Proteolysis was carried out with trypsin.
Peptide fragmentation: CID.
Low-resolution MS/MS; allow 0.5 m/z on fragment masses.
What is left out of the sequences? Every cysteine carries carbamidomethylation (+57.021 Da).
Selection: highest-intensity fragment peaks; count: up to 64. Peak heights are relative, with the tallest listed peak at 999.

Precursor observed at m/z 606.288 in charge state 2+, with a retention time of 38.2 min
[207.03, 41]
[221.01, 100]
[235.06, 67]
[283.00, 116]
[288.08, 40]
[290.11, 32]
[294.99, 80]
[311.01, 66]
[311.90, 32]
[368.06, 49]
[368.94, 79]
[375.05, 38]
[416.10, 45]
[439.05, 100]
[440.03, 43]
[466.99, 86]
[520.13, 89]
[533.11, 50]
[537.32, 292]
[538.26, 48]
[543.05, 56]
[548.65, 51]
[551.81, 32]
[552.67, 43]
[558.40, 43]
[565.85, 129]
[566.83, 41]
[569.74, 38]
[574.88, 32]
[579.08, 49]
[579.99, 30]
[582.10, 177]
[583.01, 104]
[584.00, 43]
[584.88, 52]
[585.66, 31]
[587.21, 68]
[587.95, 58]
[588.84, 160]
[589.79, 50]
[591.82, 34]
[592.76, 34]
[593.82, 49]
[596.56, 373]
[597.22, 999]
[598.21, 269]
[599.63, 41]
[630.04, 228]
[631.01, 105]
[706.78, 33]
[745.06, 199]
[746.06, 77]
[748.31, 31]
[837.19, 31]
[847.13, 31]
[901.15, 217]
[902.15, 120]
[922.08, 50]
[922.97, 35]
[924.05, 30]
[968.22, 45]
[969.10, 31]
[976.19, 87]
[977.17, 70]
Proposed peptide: FYGVDPGTAER
Posterior probability: 0.99
Also possible: none found
PTMs: none | Molecular formula: C54H78N14O18 | Calculated mass: 1210.5619 Da | Share of listed intensity explained: 44% | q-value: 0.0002 | Precursor neutral mass: 1210.561 Da | Residues the ladder does not order: F1-Y2, G7-T8, A9-R11
Assigned peaks:
[207.03, 41] ?
[221.01, 100] ?
[235.06, 67] ?
[283.00, 116] a2
[288.08, 40] ?
[290.11, 32] ?
[294.99, 80] ?
[311.01, 66] b2
[311.90, 32] ?
[368.06, 49] b3
[368.94, 79] ?
[375.05, 38] y3
[416.10, 45] ?
[439.05, 100] a4
[440.03, 43] ?
[466.99, 86] b4
[520.13, 89] ?
[533.11, 50] y5
[537.32, 292] ?
[538.26, 48] ?
[543.05, 56] ?
[548.65, 51] ?
[551.81, 32] ?
[552.67, 43] ?
[558.40, 43] ?
[565.85, 129] ?
[566.83, 41] ?
[569.74, 38] ?
[574.88, 32] ?
[579.08, 49] ?
[579.99, 30] ?
[582.10, 177] b5
[583.01, 104] ?
[584.00, 43] ?
[584.88, 52] ?
[585.66, 31] ?
[587.21, 68] ?
[587.95, 58] ?
[588.84, 160] ?
[589.79, 50] ?
[591.82, 34] ?
[592.76, 34] ?
[593.82, 49] ?
[596.56, 373] ?
[597.22, 999] precursor-H2O^2
[598.21, 269] ?
[599.63, 41] ?
[630.04, 228] y6
[631.01, 105] y6+i
[706.78, 33] ?
[745.06, 199] y7
[746.06, 77] y7+i
[748.31, 31] ?
[837.19, 31] b8
[847.13, 31] ?
[901.15, 217] y9
[902.15, 120] y9+i
[922.08, 50] ?
[922.97, 35] ?
[924.05, 30] ?
[968.22, 45] ?
[969.10, 31] ?
[976.19, 87] ?
[977.17, 70] ?